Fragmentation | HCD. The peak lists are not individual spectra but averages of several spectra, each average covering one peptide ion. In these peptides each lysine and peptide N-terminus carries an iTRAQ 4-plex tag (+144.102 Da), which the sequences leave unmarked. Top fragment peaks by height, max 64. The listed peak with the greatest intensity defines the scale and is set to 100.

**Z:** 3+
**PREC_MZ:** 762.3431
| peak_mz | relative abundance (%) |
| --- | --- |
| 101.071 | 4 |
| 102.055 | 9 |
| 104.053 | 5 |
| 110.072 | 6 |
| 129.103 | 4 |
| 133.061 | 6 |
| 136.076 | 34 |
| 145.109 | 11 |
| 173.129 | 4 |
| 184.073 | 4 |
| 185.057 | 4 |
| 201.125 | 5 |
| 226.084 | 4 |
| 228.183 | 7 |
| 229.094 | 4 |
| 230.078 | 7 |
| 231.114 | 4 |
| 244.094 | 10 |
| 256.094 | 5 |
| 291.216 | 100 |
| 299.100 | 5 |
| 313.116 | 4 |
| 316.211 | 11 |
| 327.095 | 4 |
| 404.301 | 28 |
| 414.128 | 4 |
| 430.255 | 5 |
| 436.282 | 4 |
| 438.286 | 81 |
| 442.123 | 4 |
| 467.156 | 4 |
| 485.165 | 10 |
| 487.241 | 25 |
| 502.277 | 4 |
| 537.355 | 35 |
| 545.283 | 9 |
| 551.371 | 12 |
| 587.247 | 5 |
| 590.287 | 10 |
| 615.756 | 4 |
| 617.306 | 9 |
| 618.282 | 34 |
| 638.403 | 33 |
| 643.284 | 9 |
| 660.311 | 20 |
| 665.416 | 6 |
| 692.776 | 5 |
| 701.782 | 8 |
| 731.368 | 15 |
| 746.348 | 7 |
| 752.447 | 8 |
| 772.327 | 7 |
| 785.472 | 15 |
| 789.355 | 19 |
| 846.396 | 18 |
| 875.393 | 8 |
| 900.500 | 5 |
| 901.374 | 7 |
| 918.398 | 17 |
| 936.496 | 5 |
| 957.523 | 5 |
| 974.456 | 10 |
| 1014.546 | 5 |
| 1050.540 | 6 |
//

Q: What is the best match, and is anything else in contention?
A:
  NNNMIDQYNS(ph)DSNFIK - 90%
  NNNMIDQYNSDS(ph)NFIK - 10%
The fragments leave the site open.

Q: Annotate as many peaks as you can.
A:
- 101.071: imm. Q
- 104.053: imm. M
- 136.076: imm. Y
- 145.109: whole tag
- 291.216: y1
- 404.301: y2
- 487.241: b3
- 551.371: y3
- 590.287: a4
- 618.282: b4
- 665.416: y4
- 731.368: b5
- 752.447: y5
- 846.396: b6
- 936.496: y7-H3PO4
- 974.456: b7
- 1050.540: y8-H3PO4

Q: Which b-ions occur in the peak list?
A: b3, b4, b5, b6 and b7.